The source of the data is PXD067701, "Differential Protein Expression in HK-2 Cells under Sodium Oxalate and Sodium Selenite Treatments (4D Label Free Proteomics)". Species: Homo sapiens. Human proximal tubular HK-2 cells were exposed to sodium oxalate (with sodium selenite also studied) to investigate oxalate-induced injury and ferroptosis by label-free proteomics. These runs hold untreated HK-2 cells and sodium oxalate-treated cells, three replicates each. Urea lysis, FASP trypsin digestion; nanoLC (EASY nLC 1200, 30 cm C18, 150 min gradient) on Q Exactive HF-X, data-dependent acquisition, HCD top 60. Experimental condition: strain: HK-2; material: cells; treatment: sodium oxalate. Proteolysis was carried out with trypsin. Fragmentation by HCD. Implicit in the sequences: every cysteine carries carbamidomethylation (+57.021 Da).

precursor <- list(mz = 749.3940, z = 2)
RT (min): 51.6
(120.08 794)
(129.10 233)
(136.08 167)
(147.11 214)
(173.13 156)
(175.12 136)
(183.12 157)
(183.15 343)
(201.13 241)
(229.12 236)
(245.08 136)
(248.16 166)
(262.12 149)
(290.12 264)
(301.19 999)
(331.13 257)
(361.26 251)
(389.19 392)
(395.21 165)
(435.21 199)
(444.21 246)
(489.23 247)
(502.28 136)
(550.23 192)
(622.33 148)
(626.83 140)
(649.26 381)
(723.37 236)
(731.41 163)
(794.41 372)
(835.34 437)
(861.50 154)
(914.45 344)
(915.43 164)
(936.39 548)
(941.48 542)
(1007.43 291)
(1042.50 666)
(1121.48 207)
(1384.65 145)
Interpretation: ISENLFATTGYPGK, near certain
Mods: none | Formula: C68H104N16O22 | Backbone bonds with an ion: 8 of 13 | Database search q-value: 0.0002 | Observed mass: 1496.773 Da | Peptide ends: one end was not made by the enzyme | Stretches of unproven order: I1-S2, E3-N4, T9-Y11, P12-G13
Explained peaks: y3 at 301.19; imm(F) at 120.08; y9 at 941.48; y8 at 794.41; internal SEN at 331.13; b4 at 444.21; b2 at 201.13; y7 at 723.37; y1-H2O at 129.10; y1 at 147.11; imm(Y) at 136.08; b2-H2O at 183.12; a2 at 173.13; y6 at 622.33